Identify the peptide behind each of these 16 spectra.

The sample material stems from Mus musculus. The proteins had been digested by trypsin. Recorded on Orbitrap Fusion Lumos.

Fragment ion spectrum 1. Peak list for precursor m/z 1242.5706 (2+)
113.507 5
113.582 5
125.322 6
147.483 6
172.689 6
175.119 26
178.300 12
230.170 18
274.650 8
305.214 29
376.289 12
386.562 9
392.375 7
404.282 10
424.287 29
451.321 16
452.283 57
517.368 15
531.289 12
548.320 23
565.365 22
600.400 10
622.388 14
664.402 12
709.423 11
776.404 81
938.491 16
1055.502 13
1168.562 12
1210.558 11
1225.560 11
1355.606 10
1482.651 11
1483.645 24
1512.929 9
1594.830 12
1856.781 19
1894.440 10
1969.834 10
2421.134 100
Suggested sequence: (+304.21)-FLGSNDEEM(+15.99)SYDNNPYIR (90%)
Explained intensity: 46%; Protein: Collagen alpha-1(V) chain (Col5a1, O88207); Position in protein: 1766-1783; Order taken from the database: N5-D6, E7-D12, P15-I17
Marked peaks: 175.119 (y1+), 305.214 (whole tag), 424.287 (a1+), 452.283 (b1+), 531.289 (y4-NH3+), 548.320 (y4+), 565.365 (b2+), 622.388 (b3+), 709.423 (b4+), 776.404 (y6+), 938.491 (b6+), 1482.651 (y12-CH4SO+)

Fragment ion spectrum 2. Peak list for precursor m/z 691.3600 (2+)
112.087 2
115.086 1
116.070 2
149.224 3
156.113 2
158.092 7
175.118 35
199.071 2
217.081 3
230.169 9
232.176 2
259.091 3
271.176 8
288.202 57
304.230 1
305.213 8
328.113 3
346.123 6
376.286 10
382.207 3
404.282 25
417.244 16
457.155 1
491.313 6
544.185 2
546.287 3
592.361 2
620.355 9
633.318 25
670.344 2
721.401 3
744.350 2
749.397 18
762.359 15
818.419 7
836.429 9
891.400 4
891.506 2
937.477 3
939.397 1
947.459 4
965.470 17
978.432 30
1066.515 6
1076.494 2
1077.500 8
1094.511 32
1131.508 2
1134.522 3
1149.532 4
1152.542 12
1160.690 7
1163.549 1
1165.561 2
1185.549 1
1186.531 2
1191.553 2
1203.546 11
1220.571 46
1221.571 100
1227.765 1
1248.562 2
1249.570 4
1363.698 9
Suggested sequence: (+304.21)-VSEESEELR (99%)
Explained intensity: 61%; Protein: Titin (Ttn, A2ASS6); Position in protein: 1996-2004; Order taken from the database: none
Marked peaks: 112.087 (imm R-NH3), 158.092 (y1-NH3+), 175.118 (y1+), 199.071 (int. SE-H2O), 217.081 (int. SE), 259.091 (int. EE), 271.176 (y2-NH3+), 288.202 (y2+), 305.213 (whole tag), 328.113 (int. SEE-H2O), 346.123 (int. SEE), 376.286 (a1+), 404.282 (b1+), 417.244 (y3+), 491.313 (b2+), 546.287 (y4+), 592.361 (a3+), 620.355 (b3+), 633.318 (y5+), 721.401 (a4+), 744.350 (y6-H2O+), 749.397 (b4+), 762.359 (y6+), 818.419 (b5-H2O+), 836.429 (b5+), 891.400 (y7+), 937.477 (a6+), 947.459 (b6-H2O+), 965.470 (b6+), 978.432 (y8+), 1066.515 (a7+), 1076.494 (b7-H2O+), 1094.511 (b7+)

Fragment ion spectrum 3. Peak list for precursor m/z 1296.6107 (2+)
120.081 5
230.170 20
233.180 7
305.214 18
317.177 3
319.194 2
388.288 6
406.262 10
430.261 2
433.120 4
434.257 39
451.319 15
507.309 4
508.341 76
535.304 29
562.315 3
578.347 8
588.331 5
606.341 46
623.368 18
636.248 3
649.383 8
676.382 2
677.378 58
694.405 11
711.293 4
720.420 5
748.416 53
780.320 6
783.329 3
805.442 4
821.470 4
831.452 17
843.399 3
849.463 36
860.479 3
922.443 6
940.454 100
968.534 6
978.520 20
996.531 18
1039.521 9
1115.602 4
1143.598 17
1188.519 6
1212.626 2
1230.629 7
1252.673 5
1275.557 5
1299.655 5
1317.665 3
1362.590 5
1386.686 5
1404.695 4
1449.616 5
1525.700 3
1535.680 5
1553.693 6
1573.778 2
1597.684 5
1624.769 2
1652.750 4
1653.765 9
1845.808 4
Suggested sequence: [+304.2071]-ETAAATFFSSSC[+45.9877]VPC[+45.9877]ADGK[+304.2071] (90%)
Protein: Inhibitor of carbonic anhydrase (Inhca, Q9DBD0); Position in protein: 161-179
Marked peaks: 120.081 (imm F), 305.214 (whole tag), 406.262 (a1+), 433.120 (int. PC[+45.9877]AD), 434.257 (b1+), 451.319 (y1+), 507.309 (a2+), 508.341 (y2+), 535.304 (b2+), 578.347 (a3+), 588.331 (b3-H2O+), 606.341 (b3+), 623.368 (y3+), 649.383 (a4+), 677.378 (b4+), 694.405 (y4+), 720.420 (a5+), 748.416 (b5+), 821.470 (a6+), 831.452 (b6-H2O+), 843.399 (y5+), 849.463 (b6+), 922.443 (y6-H2O+), 940.454 (y6+), 968.534 (a7+), 978.520 (b7-H2O+), 996.531 (b7+), 1039.521 (y7+), 1115.602 (a8+), 1143.598 (b8+), 1188.519 (y8+), 1212.626 (b9-H2O+), 1230.629 (b9+), 1275.557 (y9+), 1299.655 (b10-H2O+), 1317.665 (b10+), 1362.590 (y10+), 1386.686 (b11-H2O+), 1404.695 (b11+), 1449.616 (y11+), 1525.700 (a12+), 1535.680 (b12-H2O+), 1553.693 (b12+), 1624.769 (a13+), 1652.750 (b13+)

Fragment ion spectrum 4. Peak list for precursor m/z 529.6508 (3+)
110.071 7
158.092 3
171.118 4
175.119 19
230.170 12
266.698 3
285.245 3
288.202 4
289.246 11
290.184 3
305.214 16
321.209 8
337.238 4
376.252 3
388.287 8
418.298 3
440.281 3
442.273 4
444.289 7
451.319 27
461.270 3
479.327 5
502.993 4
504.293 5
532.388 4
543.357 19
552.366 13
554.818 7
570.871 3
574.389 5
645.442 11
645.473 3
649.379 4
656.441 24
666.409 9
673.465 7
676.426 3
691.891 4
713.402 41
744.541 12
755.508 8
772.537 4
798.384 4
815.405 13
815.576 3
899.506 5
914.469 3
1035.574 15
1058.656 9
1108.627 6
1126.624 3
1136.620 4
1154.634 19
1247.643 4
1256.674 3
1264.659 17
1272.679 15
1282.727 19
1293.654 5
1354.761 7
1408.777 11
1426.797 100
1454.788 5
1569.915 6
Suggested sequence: [+304.2071]-RVIVC[+45.9877]NTK[+304.2071] (90%)
Protein: Galectin-3 (Lgals3, P16110); Position in protein: 183-190
Marked peaks: 305.214 (whole tag), 337.238 (b3++), 451.319 (y1+), 461.270 (b5++), 532.388 (a2+), 543.357 (b2-NH3+), 552.366 (y2+), 645.473 (a3+), 649.379 (y3-NH3+), 656.441 (b3-NH3+), 666.409 (y3+), 673.465 (b3+), 744.541 (a4+), 755.508 (b4-NH3+), 772.537 (b4+), 798.384 (y4-NH3+), 815.405 (y4+), 914.469 (y5+), 1035.574 (b6+), 1108.627 (a7+), 1126.624 (y7+), 1136.620 (b7+)

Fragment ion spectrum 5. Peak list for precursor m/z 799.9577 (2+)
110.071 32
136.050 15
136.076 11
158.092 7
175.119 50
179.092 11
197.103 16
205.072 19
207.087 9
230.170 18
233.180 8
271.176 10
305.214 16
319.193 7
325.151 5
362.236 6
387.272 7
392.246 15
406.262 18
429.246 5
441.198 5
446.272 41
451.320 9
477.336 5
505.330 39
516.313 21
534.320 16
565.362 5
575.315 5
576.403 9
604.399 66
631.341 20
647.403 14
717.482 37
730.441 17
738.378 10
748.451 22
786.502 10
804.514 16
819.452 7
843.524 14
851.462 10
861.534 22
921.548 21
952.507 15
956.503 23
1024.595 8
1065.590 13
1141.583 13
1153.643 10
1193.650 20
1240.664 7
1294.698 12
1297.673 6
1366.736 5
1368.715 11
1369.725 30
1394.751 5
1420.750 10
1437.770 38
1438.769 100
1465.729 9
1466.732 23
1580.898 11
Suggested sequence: (+304.21)-TQLTLYESALR (99%)
Explained intensity: 35%; Protein: FH1/FH2 domain-containing protein 1 (Fhod1, Q6P9Q4); Position in protein: 325-335; Order taken from the database: A9-L10
Marked peaks: 136.076 (imm Y), 158.092 (y1-NH3+), 175.119 (y1+), 271.176 (y2-NH3+), 305.214 (whole tag), 406.262 (b1+), 429.246 (y4-NH3+), 446.272 (y4+), 516.313 (b2-H2O+), 534.320 (b2+), 575.315 (y5+), 647.403 (b3+), 730.441 (b4-H2O+), 738.378 (y6+), 748.451 (b4+), 843.524 (b5-H2O+), 851.462 (y7+), 861.534 (b5+), 952.507 (y8+), 1024.595 (b6+), 1065.590 (y9+), 1153.643 (b7+), 1193.650 (y10+), 1240.664 (b8+)

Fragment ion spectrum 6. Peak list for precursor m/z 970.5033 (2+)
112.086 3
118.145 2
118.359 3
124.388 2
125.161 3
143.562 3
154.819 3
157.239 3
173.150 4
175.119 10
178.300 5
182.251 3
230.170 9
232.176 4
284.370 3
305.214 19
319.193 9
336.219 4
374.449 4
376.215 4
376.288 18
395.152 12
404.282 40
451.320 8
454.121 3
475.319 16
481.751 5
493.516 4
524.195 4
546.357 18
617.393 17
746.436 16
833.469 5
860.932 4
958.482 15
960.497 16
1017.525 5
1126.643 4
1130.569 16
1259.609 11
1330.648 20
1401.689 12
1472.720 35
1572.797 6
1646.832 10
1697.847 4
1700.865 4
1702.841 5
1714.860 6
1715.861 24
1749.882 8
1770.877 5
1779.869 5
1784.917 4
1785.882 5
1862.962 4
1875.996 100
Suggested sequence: [+304.2071]-VAAAESM[+15.9949]PLLLEC[+45.9877]AR (90%)
Protein: Importin-5 (Ipo5, Q8BKC5); Position in protein: 721-735
Marked peaks: 112.086 (imm R-NH3), 175.119 (y1+), 305.214 (whole tag), 376.288 (a1+), 395.152 (y3+), 404.282 (b1+), 475.319 (b2+), 524.195 (y4+), 546.357 (b3+), 617.393 (b4+), 746.436 (b5+), 833.469 (b6+), 960.497 (y8+), 1126.643 (b9-CH4SO+), 1130.569 (y10-CH4SO+), 1259.609 (y11-CH4SO+), 1330.648 (y12-CH4SO+), 1401.689 (y13-CH4SO+), 1472.720 (y14-CH4SO+)

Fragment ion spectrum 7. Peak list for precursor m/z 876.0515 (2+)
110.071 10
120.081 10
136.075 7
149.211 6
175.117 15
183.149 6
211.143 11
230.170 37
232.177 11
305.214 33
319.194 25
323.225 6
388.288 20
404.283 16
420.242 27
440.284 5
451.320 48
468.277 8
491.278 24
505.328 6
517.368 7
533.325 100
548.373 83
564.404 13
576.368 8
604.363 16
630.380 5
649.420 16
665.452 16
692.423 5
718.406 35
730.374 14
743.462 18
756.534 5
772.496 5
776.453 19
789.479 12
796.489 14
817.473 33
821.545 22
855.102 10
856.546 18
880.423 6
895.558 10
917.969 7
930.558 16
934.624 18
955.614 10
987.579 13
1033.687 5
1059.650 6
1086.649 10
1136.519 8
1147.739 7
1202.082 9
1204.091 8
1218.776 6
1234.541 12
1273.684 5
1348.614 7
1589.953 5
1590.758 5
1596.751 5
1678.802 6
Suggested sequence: (+304.21)-DAINVIGVTLK(+304.21) (99%)
Explained intensity: 36%; Protein: Ral GTPase-activating protein subunit alpha-2 (Ralgapa2, A3KGS3); Position in protein: 1183-1193; Order taken from the database: none
Marked peaks: 305.214 (whole tag), 420.242 (b1+), 440.284 (int. INVI), 451.320 (y1+), 491.278 (b2+), 564.404 (y2+), 576.368 (a3+), 604.363 (b3+), 665.452 (y3+), 718.406 (b4+), 789.479 (a5+), 817.473 (b5+), 821.545 (y5+), 930.558 (b6+), 934.624 (y6+), 987.579 (b7+), 1033.687 (y7+), 1086.649 (b8+), 1147.739 (y8+)

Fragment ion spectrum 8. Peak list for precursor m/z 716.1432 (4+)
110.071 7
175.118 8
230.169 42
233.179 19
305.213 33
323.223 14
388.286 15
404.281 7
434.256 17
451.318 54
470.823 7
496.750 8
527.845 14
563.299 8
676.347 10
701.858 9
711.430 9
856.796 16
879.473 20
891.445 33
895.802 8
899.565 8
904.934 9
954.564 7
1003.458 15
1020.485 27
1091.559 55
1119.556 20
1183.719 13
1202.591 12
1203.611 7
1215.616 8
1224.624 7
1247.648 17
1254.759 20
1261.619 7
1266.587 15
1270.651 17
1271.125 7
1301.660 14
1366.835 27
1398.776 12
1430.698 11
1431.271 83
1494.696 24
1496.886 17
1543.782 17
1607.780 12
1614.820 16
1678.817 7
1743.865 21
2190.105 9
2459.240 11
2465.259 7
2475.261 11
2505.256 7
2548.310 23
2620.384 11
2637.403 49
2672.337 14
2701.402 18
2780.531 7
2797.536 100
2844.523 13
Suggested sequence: (+304.21)-EERGDEVM(+15.99)VELAENGK(+304.21)K(+304.21) (99%)
Explained intensity: 48%; Protein: Myosin-10 (Myh10, Q61879); Position in protein: 52-68; Order taken from the database: R3-D5, G15-K16
Marked peaks: 305.213 (whole tag), 434.256 (b1+), 451.318 (y1+), 470.823 (y3++), 527.845 (y4++), 563.299 (b2+), 891.445 (b5+), 1003.458 (b6-NH3+), 1020.485 (b6+), 1091.559 (a7+), 1119.556 (b7+), 1183.719 (y5+), 1202.591 (b8-CH4SO+), 1254.759 (y6+), 1266.587 (b8+), 1301.660 (b9-CH4SO+), 1430.698 (b10-CH4SO+), 1431.271 (precursor++), 1494.696 (b10+), 1496.886 (y8+), 1543.782 (b11-CH4SO+), 1607.780 (b11+), 1614.820 (b12-CH4SO+), 1678.817 (b12+), 1743.865 (b13-CH4SO+)

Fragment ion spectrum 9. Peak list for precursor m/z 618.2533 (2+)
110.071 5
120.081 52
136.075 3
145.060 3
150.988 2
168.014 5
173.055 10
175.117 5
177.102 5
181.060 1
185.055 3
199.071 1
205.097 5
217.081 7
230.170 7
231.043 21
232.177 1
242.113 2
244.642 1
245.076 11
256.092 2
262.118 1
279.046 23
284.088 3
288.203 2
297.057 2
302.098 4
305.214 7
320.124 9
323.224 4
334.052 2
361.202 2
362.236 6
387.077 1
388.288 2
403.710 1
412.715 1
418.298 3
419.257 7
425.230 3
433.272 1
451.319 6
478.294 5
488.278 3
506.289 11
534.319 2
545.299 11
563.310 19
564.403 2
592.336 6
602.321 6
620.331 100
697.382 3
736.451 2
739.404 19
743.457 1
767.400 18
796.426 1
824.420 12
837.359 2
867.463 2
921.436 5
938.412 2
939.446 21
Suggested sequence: [+304.2071]-GGSGGFGDEC[+45.9877] (90%)
Protein: Basal cell adhesion molecule (Bcam, Q9R069); Position in protein: 613-622
Marked peaks: 120.081 (imm F), 145.060 (int. GS), 168.014 (y1+), 173.055 (int. GD), 177.102 (int. GF-CO), 205.097 (int. GF), 217.081 (int. DE-CO), 245.076 (int. DE), 262.118 (int. GGF), 279.046 (y2-H2O+), 284.088 (int. GDE-H2O), 297.057 (y2+), 302.098 (int. GDE), 305.214 (whole tag), 320.124 (int. FGD), 362.236 (b1+), 419.257 (b2+), 478.294 (a3+), 488.278 (b3-H2O+), 506.289 (b3+), 545.299 (b4-H2O+), 563.310 (b4+), 592.336 (a5+), 602.321 (b5-H2O+), 620.331 (b5+), 739.404 (a6+), 767.400 (b6+), 796.426 (a7+), 824.420 (b7+), 921.436 (b8-H2O+), 939.446 (b8+)

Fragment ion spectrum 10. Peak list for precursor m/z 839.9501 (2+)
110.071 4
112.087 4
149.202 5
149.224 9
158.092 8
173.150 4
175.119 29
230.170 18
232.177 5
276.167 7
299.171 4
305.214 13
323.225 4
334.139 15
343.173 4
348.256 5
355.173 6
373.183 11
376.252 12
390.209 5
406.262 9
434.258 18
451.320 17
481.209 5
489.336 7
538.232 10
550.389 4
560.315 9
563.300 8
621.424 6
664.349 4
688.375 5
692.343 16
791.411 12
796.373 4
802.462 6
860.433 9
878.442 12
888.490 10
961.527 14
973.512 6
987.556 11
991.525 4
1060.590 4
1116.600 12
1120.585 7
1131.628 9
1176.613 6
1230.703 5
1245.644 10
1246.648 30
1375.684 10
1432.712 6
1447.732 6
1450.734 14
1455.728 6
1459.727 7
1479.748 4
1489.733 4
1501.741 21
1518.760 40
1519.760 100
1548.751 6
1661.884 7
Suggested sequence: (+304.21)-EEEVSLQGINTR (99%)
Explained intensity: 35%; Protein: Actin-binding protein WASF2 (Wasf2, Q8BH43); Position in protein: 86-97; Order taken from the database: none
Marked peaks: 112.087 (imm R-NH3), 158.092 (y1-NH3+), 175.119 (y1+), 276.167 (y2+), 299.171 (int. LQG), 305.214 (whole tag), 373.183 (y3-NH3+), 390.209 (y3+), 406.262 (a1+), 434.258 (b1+), 560.315 (y5+), 563.300 (b2+), 664.349 (a3+), 688.375 (y6+), 692.343 (b3+), 791.411 (b4+), 860.433 (b5-H2O+), 878.442 (b5+), 888.490 (y8+), 973.512 (b6-H2O+), 987.556 (y9+), 991.525 (b6+), 1116.600 (y10+), 1176.613 (b8+), 1245.644 (y11+)

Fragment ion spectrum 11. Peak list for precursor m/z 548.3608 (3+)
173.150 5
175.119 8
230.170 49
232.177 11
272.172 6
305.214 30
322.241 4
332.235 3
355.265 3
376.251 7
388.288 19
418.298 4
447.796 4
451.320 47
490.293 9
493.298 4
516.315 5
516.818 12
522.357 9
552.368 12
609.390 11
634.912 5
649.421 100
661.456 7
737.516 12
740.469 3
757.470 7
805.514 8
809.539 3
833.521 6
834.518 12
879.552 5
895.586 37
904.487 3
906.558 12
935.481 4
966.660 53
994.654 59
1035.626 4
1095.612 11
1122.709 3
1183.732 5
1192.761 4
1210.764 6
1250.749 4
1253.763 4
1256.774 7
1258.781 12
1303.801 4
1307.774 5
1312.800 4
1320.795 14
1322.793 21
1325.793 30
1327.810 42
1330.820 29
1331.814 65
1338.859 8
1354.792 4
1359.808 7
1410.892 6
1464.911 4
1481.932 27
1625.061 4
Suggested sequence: (+304.21)-K(+304.21)TGVPTK(+304.21) (99%)
Explained intensity: 40%; Protein: COX assembly mitochondrial protein homolog (Cmc1, Q9CPZ8); Position in protein: 90-96; Order taken from the database: none
Marked peaks: 305.214 (whole tag), 451.320 (y1+), 552.368 (y2+), 649.421 (y3+), 737.516 (b1+), 805.514 (y5+), 895.586 (b3+), 906.558 (y6+), 966.660 (a4+), 994.654 (b4+), 1192.761 (b6+)

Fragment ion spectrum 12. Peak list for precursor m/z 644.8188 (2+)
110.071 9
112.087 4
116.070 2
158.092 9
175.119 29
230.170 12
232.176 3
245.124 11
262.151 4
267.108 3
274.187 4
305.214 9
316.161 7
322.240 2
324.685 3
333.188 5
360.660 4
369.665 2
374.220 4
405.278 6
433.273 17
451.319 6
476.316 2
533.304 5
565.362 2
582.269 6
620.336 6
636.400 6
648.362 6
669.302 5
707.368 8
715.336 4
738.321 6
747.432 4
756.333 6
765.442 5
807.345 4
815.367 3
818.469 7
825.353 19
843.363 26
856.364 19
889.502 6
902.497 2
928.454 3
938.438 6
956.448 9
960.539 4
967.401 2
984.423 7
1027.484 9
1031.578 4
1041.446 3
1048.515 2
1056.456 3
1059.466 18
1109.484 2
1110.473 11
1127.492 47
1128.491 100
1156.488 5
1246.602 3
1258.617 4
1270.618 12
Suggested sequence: [+304.2071]-QC[+45.9877]SSSLASR (90%)
Protein: Periplakin (Ppl, Q9R269); Position in protein: 679-687
Marked peaks: 112.087 (imm R-NH3), 158.092 (y1-NH3+), 175.119 (y1+), 245.124 (y2-NH3+), 262.151 (y2+), 305.214 (whole tag), 316.161 (y3-NH3+), 333.188 (y3+), 405.278 (a1+), 433.273 (b1+), 533.304 (y5+), 582.269 (b2+), 620.336 (y6+), 669.302 (b3+), 707.368 (y7+), 738.321 (b4-H2O+), 756.333 (b4+), 815.367 (a5+), 825.353 (b5-H2O+), 843.363 (b5+), 856.364 (y8+), 928.454 (a6+), 938.438 (b6-H2O+), 956.448 (b6+), 1027.484 (b7+)

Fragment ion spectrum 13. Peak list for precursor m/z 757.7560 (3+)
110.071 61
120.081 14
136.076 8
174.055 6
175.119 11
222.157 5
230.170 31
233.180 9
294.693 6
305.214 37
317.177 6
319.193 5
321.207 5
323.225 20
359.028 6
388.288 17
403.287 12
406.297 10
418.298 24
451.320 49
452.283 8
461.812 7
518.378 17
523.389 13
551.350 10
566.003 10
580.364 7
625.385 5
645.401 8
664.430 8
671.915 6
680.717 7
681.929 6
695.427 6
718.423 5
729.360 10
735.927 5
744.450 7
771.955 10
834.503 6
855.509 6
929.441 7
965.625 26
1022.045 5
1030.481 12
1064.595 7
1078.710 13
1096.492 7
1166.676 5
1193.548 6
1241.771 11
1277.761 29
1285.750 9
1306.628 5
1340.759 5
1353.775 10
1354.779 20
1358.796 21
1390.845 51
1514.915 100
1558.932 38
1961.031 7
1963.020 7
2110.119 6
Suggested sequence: [+304.2071]-LK[+304.2071]DLYTAEC[+45.9877]EK[+304.2071] (90%)
Protein: Microtubule-associated tumor suppressor 1 homolog (Mtus1, Q5HZI1); Position in protein: 947-957
Marked peaks: 136.076 (imm Y), 305.214 (whole tag), 418.298 (b1+), 451.320 (y1+), 580.364 (y2+), 671.915 (b6++), 729.360 (y3+), 771.955 (b8++), 929.441 (y5+), 965.625 (b3+), 1030.481 (y6+), 1078.710 (b4+), 1193.548 (y7+), 1241.771 (b5+), 1306.628 (y8+)

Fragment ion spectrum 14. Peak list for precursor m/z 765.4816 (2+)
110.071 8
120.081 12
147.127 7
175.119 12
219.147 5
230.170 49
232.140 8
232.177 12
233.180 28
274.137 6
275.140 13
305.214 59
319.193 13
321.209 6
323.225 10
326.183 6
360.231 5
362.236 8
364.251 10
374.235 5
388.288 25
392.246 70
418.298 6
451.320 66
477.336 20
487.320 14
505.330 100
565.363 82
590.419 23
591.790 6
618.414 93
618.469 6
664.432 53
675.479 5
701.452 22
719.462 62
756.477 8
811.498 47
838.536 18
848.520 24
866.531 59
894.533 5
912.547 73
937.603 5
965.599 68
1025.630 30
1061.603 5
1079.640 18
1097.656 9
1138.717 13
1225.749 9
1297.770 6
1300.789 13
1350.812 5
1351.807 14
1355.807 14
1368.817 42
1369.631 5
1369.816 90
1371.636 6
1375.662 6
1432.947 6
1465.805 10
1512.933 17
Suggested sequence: (+304.21)-SLITFVNK(+304.21) (99%)
Explained intensity: 68%; Protein: Beta-parvin (Parvb, Q9ES46); Position in protein: 260-267; Order taken from the database: none
Marked peaks: 120.081 (imm F), 305.214 (whole tag), 364.251 (a1+), 392.246 (b1+), 451.320 (y1+), 477.336 (a2+), 487.320 (b2-H2O+), 505.330 (b2+), 565.363 (y2+), 590.419 (a3+), 618.414 (b3+), 664.432 (y3+), 701.452 (b4-H2O+), 719.462 (b4+), 756.477 (precursor-H2O++), 811.498 (y4+), 838.536 (a5+), 848.520 (b5-H2O+), 866.531 (b5+), 894.533 (y5-H2O+), 912.547 (y5+), 937.603 (a6+), 965.599 (b6+), 1025.630 (y6+), 1079.640 (b7+), 1138.717 (y7+)

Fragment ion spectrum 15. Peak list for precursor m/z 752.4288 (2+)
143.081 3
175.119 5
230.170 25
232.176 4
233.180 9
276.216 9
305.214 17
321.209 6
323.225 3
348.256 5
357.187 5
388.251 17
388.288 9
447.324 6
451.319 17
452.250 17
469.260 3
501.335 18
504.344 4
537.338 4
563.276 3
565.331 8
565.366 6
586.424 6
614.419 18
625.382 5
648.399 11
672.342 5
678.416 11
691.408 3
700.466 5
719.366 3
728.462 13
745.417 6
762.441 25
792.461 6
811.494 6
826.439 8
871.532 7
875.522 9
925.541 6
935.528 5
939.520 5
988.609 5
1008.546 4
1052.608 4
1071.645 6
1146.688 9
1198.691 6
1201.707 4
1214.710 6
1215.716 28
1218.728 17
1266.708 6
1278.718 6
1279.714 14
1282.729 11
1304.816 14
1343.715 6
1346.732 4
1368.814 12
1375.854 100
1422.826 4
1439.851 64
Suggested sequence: (+304.21)-M(+15.99)LINM(+15.99)NK(+304.21) (90%)
Explained intensity: 29%; Protein: Laminin subunit alpha-3 (Lama3, Q61789); Position in protein: 2689-2695; Order taken from the database: none
Marked peaks: 305.214 (whole tag), 451.319 (y1+), 452.250 (b1+), 501.335 (b2-CH4SO+), 537.338 (a2+), 565.331 (b2+), 565.366 (y2+), 614.419 (b3-CH4SO+), 648.399 (y3-CH4SO+), 678.416 (b3+), 728.462 (b4-CH4SO+), 762.441 (y4-CH4SO+), 792.461 (b4+), 826.439 (y4+), 875.522 (y5-CH4SO+), 939.520 (y5+), 988.609 (y6-CH4SO+), 1052.608 (y6+)

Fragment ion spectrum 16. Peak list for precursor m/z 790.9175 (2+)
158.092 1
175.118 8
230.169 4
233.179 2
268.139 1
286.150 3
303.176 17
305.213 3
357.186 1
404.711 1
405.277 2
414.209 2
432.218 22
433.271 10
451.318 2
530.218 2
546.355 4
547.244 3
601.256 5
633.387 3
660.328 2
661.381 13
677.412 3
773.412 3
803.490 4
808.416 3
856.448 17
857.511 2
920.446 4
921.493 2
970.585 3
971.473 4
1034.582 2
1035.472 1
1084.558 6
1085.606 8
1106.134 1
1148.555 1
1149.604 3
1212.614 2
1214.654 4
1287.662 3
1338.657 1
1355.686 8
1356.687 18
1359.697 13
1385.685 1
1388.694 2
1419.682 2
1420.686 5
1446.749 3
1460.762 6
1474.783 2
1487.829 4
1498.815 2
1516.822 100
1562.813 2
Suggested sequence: (+304.21)-QLDM(+15.99)ILDEQR (99%)
Explained intensity: 44%; Protein: Protein ERGIC-53 (Lman1, Q9D0F3); Position in protein: 359-368; Order taken from the database: none
Marked peaks: 158.092 (y1-NH3+), 175.118 (y1+), 286.150 (y2-NH3+), 303.176 (y2+), 305.213 (whole tag), 405.277 (a1+), 414.209 (y3-H2O+), 432.218 (y3+), 433.271 (b1+), 530.218 (y4-NH3+), 546.355 (b2+), 547.244 (y4+), 633.387 (a3+), 660.328 (y5+), 661.381 (b3+), 773.412 (y6+), 808.416 (b4+), 856.448 (y7-CH4SO+), 920.446 (y7+), 921.493 (b5+), 970.585 (b6-CH4SO+), 971.473 (y8-CH4SO+), 1034.582 (b6+), 1035.472 (y8+), 1084.558 (y9-CH4SO+), 1085.606 (b7-CH4SO+), 1148.555 (y9+), 1149.604 (b7+), 1214.654 (b8-CH4SO+), 1388.694 (b9-H2O+)